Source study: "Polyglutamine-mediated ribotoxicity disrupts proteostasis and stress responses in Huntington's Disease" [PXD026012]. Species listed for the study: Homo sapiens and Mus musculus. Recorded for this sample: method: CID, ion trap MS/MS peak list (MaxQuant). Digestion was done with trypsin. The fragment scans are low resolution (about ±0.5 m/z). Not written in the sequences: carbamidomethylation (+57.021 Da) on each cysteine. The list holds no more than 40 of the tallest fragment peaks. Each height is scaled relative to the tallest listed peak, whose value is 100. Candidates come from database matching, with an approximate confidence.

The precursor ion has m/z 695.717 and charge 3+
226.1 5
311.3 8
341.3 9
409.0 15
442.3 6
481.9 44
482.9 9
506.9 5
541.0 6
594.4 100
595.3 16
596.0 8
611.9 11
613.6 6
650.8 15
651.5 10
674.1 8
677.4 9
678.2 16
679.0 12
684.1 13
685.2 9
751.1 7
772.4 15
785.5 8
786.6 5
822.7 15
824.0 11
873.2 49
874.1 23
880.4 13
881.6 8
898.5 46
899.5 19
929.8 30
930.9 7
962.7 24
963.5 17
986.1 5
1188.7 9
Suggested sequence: LLKGEMLLNGDKQEVEIR
Estimated probability: 90%
PTMs: none | Molecular formula: C90H157N25O29S | Intensity explained: 30% | Bonds covered: 3 of 17 | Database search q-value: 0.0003 | Measured neutral mass: 2084.129 Da
Peaks accounted for: y10²⁺ at 594.4, b8 at 898.5, y11²⁺ at 650.8, b8-H2O at 880.4, b8-H2O iso1 at 881.6, b7 or b14²⁺ at 785.5, b9²⁺ at 506.9